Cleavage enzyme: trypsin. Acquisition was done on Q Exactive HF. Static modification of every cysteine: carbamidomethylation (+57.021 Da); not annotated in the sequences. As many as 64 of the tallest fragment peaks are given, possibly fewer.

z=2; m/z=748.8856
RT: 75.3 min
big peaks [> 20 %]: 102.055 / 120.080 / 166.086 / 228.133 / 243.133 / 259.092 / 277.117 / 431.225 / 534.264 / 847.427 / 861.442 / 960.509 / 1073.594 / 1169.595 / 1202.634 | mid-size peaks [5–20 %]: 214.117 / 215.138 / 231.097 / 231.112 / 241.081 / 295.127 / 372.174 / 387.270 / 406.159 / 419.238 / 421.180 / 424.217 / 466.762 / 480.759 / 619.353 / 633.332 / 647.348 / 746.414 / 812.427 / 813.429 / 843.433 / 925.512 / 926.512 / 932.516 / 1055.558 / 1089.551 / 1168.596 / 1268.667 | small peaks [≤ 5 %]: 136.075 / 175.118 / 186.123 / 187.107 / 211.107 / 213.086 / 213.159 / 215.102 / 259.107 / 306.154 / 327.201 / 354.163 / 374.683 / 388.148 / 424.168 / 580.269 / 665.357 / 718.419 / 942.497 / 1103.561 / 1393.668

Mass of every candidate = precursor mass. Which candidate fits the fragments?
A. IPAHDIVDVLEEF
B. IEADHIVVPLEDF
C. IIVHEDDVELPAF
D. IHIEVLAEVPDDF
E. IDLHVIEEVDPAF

IPAHDIVDVLEEF, labeled A.

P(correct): 99%
Peak assignments: 102.055 [imm. E], 120.080 [imm. F], 166.086 [y1], 187.107 [internal-VD-CO], 213.159 [internal-IV], 215.102 [internal-VD], 215.138 [internal-LE-CO], 231.097 [internal-EE-CO], 241.081 [internal-EE-H2O], 243.133 [internal-LE], 259.092 [internal-EE], 277.117 [y2-H2O], 295.127 [y2], 306.154 [internal-PAH], 354.163 [internal-LEE-H2O], 372.174 [internal-LEE], 406.159 [y3-H2O], 419.238 [b4], 421.180 [internal-PAHD], 424.168 [y3], 431.225 [b8^2], 480.759 [b9^2], 534.264 [b5], 619.353 [a6], 633.332 [internal-PAHDIV], 647.348 [b6], 718.419 [a7], 746.414 [b7], 843.433 [b8-H2O], 861.442 [b8], 932.516 [a9], 942.497 [b9-H2O], 960.509 [b9], 1073.594 [b10], 1202.634 [b11]